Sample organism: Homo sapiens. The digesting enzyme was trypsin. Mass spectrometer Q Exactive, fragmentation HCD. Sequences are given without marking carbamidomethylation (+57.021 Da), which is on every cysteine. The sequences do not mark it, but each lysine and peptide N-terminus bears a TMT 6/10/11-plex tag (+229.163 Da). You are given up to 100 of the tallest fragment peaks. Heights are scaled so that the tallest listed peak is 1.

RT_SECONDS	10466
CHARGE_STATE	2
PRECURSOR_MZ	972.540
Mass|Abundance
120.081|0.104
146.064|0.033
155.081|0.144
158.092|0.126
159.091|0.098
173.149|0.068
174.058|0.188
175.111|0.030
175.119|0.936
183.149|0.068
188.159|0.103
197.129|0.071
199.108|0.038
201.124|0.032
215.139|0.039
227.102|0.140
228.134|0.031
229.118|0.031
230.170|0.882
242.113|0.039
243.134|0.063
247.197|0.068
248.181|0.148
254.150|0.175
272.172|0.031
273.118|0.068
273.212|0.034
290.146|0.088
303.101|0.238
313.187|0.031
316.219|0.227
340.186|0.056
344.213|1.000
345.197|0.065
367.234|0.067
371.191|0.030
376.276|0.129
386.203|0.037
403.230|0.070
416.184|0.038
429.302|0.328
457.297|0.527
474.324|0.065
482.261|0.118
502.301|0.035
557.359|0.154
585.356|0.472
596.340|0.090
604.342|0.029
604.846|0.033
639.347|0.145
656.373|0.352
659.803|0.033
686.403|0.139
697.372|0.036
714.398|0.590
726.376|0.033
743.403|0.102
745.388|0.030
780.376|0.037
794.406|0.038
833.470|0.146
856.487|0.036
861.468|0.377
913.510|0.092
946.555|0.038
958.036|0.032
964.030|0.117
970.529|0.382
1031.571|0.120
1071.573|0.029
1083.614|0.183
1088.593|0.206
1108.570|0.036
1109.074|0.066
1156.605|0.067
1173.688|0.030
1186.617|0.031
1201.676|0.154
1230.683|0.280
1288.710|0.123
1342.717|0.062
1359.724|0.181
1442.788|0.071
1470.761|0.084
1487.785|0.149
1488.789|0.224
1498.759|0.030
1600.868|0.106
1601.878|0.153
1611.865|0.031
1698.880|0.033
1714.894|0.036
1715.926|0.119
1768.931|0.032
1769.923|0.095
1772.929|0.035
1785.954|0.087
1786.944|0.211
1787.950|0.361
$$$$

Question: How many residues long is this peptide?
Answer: Peptide length = 16 residues.

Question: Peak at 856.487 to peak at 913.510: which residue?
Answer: gap=57.023; residue=glycine (G); residue mass=57.021

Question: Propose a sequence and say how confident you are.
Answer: NLQEFLGGLSPGVLDR - high, 99%

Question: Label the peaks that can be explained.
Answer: imm(F) 120.081 | internal PG 155.081 | y1-NH3 158.092 | y1 175.119 | internal LS 201.124 | internal LGG 228.134 | internal LD 229.118 | intact tag 230.170 | internal SPG 242.113 | internal PGV 254.150 | y2-NH3 273.118 | y2 290.146 | a1 316.219 | b1 344.213 | internal PGVL 367.234 | internal LQE 371.191 | y3-NH3 386.203 | y3 403.230 | a2 429.302 | b2 457.297 | internal PGVLD 482.261 | y4 502.301 | a3 557.359 | b3 585.356 | y6-NH3 639.347 | y6 656.373 | a4 686.403 | b4-NH3 697.372 | b4 714.398 | y7-NH3 726.376 | y7 743.403 | a5 833.470 | y8 856.487 | b5 861.468 | y9 913.510 | prec-NH3²⁺ 964.030 | y10 970.529 | b7 1031.571 | b8-NH3 1071.573 | y11 1083.614 | b8 1088.593 | a9 1173.688 | b9 1201.676 | y12 1230.683 | b10 1288.710 | y13 1359.724 | b12 1442.788 | y14-NH3 1470.761 | y14 1487.785 | y14 M+1 1488.789 | y15 1600.868 | y15 M+1 1601.878

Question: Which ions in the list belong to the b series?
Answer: b1, b2, b3, b4, b5, b7, b8, b9, b10 and b12.

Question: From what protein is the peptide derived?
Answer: General transcription factor IIH subunit 4 (GTF2H4, Q92759), residues 18 to 33.